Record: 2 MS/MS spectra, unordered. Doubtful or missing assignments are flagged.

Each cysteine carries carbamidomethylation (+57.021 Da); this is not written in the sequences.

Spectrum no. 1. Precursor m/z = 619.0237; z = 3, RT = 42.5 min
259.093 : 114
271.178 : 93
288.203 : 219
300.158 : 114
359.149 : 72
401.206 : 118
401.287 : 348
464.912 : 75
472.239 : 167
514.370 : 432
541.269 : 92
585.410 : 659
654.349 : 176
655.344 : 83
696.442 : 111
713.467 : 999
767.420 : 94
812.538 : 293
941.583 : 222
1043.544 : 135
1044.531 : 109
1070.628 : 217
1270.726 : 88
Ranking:
1. LADTALSLEEVQALILR [0.50]
2. LADTALSLEEVQAIILR [0.50]
The I/L forms fit the peaks equally well.
Neutral mass: 1854.049 Da
What each peak is (first sequence):
288.203  y(2)
401.287  y(3)
514.370  y(4)
585.410  y(5)
713.467  y(6)
812.538  y(7)
941.583  y(8)
1070.628  y(9)
1270.726  y(11)
300.158  b(3)
401.206  b(4)
472.239  b(5)
1043.544  b(10)
271.178  y(2)-NH3
696.442  y(6)-NH3
654.349  b(7)-H2O
767.420  b(8)-H2O
259.093  int. EE

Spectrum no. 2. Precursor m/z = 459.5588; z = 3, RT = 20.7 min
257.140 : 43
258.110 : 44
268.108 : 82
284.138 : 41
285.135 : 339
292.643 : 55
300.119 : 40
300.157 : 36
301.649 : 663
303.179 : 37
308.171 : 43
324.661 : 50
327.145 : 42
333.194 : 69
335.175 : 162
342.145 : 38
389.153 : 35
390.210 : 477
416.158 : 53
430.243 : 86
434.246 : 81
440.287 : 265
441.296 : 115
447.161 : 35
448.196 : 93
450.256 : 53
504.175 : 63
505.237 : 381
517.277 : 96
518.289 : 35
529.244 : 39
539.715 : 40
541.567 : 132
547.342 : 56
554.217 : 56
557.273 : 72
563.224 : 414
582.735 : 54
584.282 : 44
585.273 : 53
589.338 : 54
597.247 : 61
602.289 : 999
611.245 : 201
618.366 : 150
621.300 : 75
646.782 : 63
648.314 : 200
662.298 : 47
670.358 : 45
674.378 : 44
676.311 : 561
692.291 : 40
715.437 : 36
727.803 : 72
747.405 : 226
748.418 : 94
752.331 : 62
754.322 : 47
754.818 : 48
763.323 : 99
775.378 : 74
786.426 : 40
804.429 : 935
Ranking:
1. FHYDIVPDSAGR [0.99]
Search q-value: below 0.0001
From protein: DnaK family protein (MXAN_6605, Q1CY00)
Neutral mass: 1375.655 Da
What each peak is:
303.179  y(3)
390.210  y(4)
505.237  y(5)
602.289  y(6)
301.649  y(6)^2
285.135  b(2)
448.196  b(3)
563.224  b(4)
676.311  b(5)
775.378  b(6)
584.282  y(6)-H2O
292.643  y(6)-H2O^2
257.140  a(2)
648.314  a(5)
300.119  int. PDS
416.158  int. HYD
529.244  int. HYDI

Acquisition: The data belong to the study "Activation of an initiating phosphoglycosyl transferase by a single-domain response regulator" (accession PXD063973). Organism: Myxococcus xanthus DK 1622. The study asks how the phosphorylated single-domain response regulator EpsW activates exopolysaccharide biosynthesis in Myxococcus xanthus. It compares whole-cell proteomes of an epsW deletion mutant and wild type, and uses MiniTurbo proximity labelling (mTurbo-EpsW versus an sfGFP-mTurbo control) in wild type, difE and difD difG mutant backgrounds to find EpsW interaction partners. Protease used: trypsin. The spectra come from Orbitrap Exploris 480, and fragmentation was by HCD.